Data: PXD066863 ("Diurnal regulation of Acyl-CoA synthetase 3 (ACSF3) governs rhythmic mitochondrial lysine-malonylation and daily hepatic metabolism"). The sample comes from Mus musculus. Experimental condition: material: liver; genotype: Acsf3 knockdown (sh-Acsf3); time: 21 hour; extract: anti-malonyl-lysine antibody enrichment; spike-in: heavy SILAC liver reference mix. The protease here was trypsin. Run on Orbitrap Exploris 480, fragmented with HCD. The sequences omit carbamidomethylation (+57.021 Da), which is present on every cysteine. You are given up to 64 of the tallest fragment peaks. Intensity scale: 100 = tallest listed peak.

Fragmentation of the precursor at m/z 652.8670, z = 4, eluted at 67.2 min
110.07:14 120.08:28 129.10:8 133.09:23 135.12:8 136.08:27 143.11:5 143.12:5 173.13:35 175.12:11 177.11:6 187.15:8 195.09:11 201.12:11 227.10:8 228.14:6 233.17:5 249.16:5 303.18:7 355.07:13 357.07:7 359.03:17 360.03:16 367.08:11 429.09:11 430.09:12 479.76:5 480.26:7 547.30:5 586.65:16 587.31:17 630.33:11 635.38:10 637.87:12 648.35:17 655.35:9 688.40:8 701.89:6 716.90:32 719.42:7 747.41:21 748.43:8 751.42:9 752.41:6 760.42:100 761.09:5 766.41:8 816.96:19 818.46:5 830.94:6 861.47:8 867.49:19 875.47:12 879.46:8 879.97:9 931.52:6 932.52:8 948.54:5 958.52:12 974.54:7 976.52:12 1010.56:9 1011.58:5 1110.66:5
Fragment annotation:
y1 175.12
y2 303.18
y12++ 637.87
y13++ 688.40
y14++ 716.90
y15++ 760.42
y16++ 816.96
y17++ 867.49
y18++ 931.52
b5 547.30
b6 648.35
b7 747.41
b8 875.47
b9 976.52
y15-H2O++ 751.42
b6-H2O 630.33
b9-H2O 958.52
b9-H2O++ 479.76
a7 719.42
int. VT-CO 173.13
int. VT 201.12
int. VQ 228.14
immonium F 120.08
Top candidate: SGRFVTVQTISGTGALRVGASFLQR
Match probability: 0.90
Modifications: none
Mass error: +5.5 ppm
From protein: Aspartate aminotransferase, mitochondrial (Got2, P05202)
Organism: Mus musculus